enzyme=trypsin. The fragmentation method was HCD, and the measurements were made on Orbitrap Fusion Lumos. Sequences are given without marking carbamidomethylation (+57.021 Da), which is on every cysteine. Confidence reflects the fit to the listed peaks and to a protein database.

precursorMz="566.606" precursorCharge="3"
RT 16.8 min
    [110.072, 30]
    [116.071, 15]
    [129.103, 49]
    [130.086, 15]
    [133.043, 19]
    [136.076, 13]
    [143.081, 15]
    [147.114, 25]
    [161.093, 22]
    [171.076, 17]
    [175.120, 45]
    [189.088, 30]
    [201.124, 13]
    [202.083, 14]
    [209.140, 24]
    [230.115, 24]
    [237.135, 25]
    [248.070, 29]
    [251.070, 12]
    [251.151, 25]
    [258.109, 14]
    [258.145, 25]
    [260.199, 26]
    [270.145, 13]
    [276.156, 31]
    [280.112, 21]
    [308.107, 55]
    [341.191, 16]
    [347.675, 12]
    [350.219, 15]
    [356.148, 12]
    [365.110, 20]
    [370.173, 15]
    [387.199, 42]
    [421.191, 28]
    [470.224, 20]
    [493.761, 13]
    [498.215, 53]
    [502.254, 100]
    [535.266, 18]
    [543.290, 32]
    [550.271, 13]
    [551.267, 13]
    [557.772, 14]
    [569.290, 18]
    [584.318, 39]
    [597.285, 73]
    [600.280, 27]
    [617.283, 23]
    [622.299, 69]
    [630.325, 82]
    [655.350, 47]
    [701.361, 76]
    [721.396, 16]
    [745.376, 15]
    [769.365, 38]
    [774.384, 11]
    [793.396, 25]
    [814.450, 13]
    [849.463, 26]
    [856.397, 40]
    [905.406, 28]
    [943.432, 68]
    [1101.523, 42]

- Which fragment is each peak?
  147.114 y1 +K, 276.156 y2 +E, 502.254 y4 +PE, 617.283 y5 +D, 745.376 y6 +K, 905.406 y7 +C, 1101.523 y9 +PV, 551.267 y9++, 248.070 b2 +SC, 498.215 b4 +LH, 597.285 b5 +V, 347.675 b6++ +P, 793.396 b7 +V, 129.103 y1-H2O, 130.086 y1-NH3, 258.145 y2-H2O, 569.290 a5, 350.219 int. LHV, 356.148 int. PEE, 470.224 int. KDPE, 600.280 int. PVCKD, 110.072 H immonium, 133.043 C(cam) immonium

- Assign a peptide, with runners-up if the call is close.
  SCLHVPVCKDPEEK (very high)

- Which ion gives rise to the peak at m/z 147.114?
  m/z: 147.114 | Ion: y1 | Description: the last residue (K), charge 1+

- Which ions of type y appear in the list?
  y1, y2, y4, y5, y6, y7 and y9.